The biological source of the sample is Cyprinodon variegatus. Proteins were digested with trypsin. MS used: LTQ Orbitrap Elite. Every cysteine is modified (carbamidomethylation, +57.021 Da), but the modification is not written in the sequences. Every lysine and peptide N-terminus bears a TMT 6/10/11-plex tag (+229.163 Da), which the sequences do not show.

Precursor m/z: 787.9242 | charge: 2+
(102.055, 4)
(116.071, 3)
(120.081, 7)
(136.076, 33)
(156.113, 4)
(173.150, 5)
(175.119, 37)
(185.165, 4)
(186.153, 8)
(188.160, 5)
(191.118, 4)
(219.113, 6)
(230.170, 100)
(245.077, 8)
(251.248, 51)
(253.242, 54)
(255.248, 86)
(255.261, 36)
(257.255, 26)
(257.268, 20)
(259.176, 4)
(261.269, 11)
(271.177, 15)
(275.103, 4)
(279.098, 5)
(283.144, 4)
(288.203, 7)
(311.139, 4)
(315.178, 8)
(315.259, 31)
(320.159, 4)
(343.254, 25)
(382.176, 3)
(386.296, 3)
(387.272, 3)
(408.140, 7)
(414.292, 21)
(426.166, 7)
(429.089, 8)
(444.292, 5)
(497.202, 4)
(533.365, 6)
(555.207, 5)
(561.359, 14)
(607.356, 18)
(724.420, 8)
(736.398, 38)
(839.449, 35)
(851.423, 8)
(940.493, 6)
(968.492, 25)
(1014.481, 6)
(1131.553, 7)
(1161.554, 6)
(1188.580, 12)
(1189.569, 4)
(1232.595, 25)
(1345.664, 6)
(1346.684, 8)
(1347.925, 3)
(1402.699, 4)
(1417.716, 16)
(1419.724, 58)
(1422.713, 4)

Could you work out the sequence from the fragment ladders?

The precursor's neutral mass is 1573.834 Da, given m/z 787.9242 and charge 2+.

y ladder, read from the C-terminal end, beginning with water plus a proton (19.018):
y1 175.119: +156.101 = R
y2 288.203: +113.084 = L/I
y3 387.272: +99.069 = V
y4 444.292: +57.020 = G
y5 607.356: +163.064 = Y
y6 736.398: +129.042 = E
y7 851.423: +115.025 = D
y8 1014.481: +163.058 = Y
y9 1161.554: +147.073 = F
y10 1232.595: +71.041 = A
From the final y ion to the full peptide (MH+): 342.25 = L/I with the terminal +229.16

Beginning at a proton (1.007), read the b ions from the N-terminus:
b1 343.254: +342.247 = L/I with the terminal +229.16
b2 414.292: +71.038 = A
b3 561.359: +147.067 = F
b4 724.420: +163.061 = Y
b5 839.449: +115.029 = D
b6 968.492: +129.043 = E
b7 1131.553: +163.061 = Y
b8 1188.580: +57.027 = G
From the end of the b ladder to the whole peptide (MH+, less water): 368.25 = a gap (residues unknown)

The peptide comes out as IAFYDEYGVIR, calculated mass 1573.834 Da. The masses do not tell L from I, so that choice is not read from the ladders.

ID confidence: 99%
Fragment matches: 230.170 intact tag | 736.398 y6 | 175.119 y1 | 839.449 b5 | 136.076 imm Y | 315.259 a1 | 1232.595 y10 | 968.492 b6 | 343.254 b1 | 414.292 b2 | 607.356 y5 | 271.177 y2-NH3 | 561.359 b3 | 1188.580 b8 | 851.423 y7 | 724.420 b4 | 1131.553 b7 | 288.203 y2 | 426.166 int FYD | 408.140 int YDE | 120.081 imm F | 940.493 a6 | 1161.554 y9 | 1014.481 y8 | 533.365 a3 | 444.292 y4 | 555.207 int FYDE | 102.055 imm E | 497.202 int AFYD | 320.159 int YGV | 386.296 a2 | 382.176 int AFY | 387.272 y3